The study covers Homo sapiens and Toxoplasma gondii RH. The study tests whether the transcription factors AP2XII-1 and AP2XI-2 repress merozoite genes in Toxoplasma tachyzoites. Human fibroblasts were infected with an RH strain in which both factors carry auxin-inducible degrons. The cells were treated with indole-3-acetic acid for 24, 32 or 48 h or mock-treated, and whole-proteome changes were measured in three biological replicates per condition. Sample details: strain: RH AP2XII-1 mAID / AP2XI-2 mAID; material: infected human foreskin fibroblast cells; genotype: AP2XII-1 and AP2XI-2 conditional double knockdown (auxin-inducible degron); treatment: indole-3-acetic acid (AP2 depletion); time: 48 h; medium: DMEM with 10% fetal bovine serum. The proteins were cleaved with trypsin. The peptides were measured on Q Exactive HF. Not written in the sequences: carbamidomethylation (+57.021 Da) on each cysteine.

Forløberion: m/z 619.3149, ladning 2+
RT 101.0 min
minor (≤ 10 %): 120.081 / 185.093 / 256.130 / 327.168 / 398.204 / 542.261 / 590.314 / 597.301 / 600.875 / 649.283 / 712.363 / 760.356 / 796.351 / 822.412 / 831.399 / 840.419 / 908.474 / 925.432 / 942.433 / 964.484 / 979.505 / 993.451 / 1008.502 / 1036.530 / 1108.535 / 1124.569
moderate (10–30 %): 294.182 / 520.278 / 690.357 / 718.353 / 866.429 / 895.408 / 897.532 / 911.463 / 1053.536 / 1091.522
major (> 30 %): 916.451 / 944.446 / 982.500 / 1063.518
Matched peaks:
520.278	y4
718.353	b6
925.432	y7
944.446	b8-H2O
1063.518	a9
1091.522	b9
Shortlist:
- QLAHMHMIEK, probable, 85%
Molecular formula: C53H88N16O14S2 | Neutral mass: 1236.615 Da